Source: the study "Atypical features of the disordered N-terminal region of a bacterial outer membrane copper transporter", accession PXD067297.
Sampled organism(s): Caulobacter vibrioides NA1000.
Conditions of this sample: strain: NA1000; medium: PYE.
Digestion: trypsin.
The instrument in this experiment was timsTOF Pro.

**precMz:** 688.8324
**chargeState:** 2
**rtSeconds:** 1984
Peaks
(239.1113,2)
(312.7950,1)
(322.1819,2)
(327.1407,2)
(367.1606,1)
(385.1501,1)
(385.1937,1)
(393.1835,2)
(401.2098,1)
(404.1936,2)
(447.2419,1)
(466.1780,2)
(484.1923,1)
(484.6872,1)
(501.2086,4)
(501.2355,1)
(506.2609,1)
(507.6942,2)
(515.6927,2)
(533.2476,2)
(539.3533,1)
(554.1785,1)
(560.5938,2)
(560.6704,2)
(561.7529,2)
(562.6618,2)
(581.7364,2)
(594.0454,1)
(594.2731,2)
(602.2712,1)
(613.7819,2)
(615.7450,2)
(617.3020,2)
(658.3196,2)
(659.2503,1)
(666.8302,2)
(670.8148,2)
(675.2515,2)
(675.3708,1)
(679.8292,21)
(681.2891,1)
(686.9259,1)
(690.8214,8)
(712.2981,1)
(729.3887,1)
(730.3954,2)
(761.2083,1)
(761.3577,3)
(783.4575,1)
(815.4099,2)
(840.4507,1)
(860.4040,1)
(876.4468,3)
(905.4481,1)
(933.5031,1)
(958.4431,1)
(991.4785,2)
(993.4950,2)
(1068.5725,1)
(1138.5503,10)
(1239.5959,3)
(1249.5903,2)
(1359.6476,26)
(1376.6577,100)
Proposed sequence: HTFDFLTNPER
Reliability: 99%
Lower-ranked matches: none
PTMs: none
Formula: C62H89N17O19
Calculated monoisotopic mass: 1375.6521 Da
Intensity explained: 58%
Protein match: Heme exporter protein C (ccmC, A0A0H3CD74)
Position in protein: 5-15
Fragment ions: 239.1113 b2, 401.2098 y3, 501.2086 b4, 679.8292 precursor-H2O 2+, 729.3887 y6, 761.3577 b6, 876.4468 y7, 958.4431 b8-H2O, 991.4785 y8, 1138.5503 y9, 1239.5959 y10, 1376.6577 precursor